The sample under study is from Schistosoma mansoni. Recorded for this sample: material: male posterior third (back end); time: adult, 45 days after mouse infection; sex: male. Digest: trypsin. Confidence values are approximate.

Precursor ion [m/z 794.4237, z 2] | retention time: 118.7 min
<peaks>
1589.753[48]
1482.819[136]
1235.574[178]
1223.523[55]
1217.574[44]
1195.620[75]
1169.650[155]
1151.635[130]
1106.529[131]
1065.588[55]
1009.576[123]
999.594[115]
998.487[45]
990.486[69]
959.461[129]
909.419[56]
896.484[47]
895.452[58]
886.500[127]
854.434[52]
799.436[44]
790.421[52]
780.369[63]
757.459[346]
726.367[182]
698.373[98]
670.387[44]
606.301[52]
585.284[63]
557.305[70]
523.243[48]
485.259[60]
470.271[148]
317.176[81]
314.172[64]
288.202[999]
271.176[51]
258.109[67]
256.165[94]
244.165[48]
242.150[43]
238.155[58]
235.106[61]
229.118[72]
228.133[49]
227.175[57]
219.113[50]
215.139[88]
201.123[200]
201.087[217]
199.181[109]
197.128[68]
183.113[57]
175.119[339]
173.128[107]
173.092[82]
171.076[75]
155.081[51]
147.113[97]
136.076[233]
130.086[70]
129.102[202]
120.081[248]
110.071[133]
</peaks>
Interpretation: AEISM(cam)LEGAILDIR (tentative); (cam)-AEISMLEGAILDIR (doubtful)
Localization is not certain.
Measured neutral mass: 1586.833 Da
Peak assignments for the first candidate: 173.092 a2; 175.119 y1; 201.087 b2; 242.150 internal GAI; 258.109 internal EGA; 271.176 y2-NH3; 288.202 y2; 314.172 b3; 757.459 y7; 886.500 y8; 959.461 b9; 999.594 y9; 1169.650 y10-H2O